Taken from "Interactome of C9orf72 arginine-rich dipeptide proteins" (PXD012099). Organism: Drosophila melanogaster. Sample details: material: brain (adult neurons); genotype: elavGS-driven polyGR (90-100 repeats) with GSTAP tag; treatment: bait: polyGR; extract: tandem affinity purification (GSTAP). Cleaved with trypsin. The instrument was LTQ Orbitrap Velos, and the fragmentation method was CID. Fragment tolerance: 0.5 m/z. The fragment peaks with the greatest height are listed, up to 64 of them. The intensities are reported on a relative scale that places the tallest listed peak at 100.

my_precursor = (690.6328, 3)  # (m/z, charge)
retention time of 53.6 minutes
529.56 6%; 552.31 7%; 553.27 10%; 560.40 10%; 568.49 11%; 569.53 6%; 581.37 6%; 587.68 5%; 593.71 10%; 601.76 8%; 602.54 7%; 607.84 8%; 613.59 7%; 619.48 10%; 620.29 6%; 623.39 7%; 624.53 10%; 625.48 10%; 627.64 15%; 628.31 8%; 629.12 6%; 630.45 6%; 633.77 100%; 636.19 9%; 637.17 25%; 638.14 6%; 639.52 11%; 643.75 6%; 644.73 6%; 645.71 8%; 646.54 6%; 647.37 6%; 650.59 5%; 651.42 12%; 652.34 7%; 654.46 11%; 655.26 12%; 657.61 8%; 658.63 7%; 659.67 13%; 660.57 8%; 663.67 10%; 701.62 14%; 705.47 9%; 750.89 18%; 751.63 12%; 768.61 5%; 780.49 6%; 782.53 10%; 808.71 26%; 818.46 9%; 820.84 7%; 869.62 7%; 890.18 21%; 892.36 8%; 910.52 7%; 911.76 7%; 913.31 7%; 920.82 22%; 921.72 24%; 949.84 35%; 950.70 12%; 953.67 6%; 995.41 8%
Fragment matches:
| m/z | ion |
|---|---|
| 619.48 | y5 |
| 782.53 | y6 |
| 910.52 | y7 |
| 637.17 | y10^2 |
| 701.62 | y11^2 |
| 750.89 | y12^2 |
| 808.71 | y13^2 |
| 890.18 | y14^2 |
| 892.36 | y7-18 |
| 593.71 | y9^2 or y14^3 |
Peptide: QYYDVESQFQYGHYDK, 99%
Elemental formula: C95H124N22O31 | Monoisotopic mass: 2068.8803 Da | Precursor mass error: -1.8 ppm | Explained intensity: 20% | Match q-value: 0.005 | Protein match: Acetyl-CoA carboxylase, isoform A (Acc, A1Z784) | Position in protein: 1129-1144 | Taxon: Drosophila melanogaster | Measured neutral mass: 2068.877 Da | Order taken from the database: Q1-Y2, S7-F9, G12-K16